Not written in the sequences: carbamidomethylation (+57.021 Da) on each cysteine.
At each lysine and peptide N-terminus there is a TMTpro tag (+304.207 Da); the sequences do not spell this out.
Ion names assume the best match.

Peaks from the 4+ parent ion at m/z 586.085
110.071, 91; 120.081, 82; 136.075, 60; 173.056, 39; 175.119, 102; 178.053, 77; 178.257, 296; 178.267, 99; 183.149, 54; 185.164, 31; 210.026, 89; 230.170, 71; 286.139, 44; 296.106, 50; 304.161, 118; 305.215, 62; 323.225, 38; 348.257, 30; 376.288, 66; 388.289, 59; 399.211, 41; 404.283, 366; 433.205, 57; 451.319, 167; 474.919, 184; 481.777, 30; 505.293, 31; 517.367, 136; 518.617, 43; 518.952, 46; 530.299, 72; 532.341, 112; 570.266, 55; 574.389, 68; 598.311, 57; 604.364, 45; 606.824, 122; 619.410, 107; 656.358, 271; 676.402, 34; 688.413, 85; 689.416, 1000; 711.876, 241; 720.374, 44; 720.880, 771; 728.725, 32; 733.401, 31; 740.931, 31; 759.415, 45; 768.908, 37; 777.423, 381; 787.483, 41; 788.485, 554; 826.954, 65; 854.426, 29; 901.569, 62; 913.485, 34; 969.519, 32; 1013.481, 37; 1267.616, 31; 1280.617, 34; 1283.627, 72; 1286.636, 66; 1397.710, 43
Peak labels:
  110.071 H immonium
  173.056 int. GD
  175.119 y1
  286.139 int. LGD
  304.161 y2
  305.215 cleaved tag
  376.288 a1
  404.283 b1
  433.205 y3
  517.367 b2
  518.617 y10+++
  518.952 y10+++ iso1
  530.299 y6++
  570.266 y4
  574.389 b3
  598.311 y7-NH3++
  606.824 y7++
  656.358 y8++
  689.416 b4
  711.876 y9-H2O++
  720.880 y9++
  768.908 y10-NH3++
  777.423 y10++
  788.485 b5
  826.954 y11++
  901.569 b6
  969.519 y14++
Putative peptide: VLGDVIEVH(ox)GKHEER
Assignment confidence: 90%
Modifications: oxidation on H9 | Molecular formula: C90[13C]14H171N25[15N]4O31 | Theoretical neutral mass: 2340.3047 Da | Intensity explained: 67% | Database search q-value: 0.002 | Protein: Alpha-crystallin B chain (Cryab, P23927) | Position in protein: 93-107 | Species: Mus musculus | Measured neutral mass: 2340.311 Da | Order not fixed by the main ion series: G10-K11

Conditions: Species of origin: Mus musculus. Heart tissue was minced, homogenized and lysed in 9 M urea, 50 mM Tris pH 8 with phosphatase and protease inhibitors. LC-MS/MS was run on an Orbitrap Fusion Lumos. Recorded for this sample: material: heart. The protease used was trypsin. Instrument used: Orbitrap Fusion Lumos. Fragmentation used: HCD.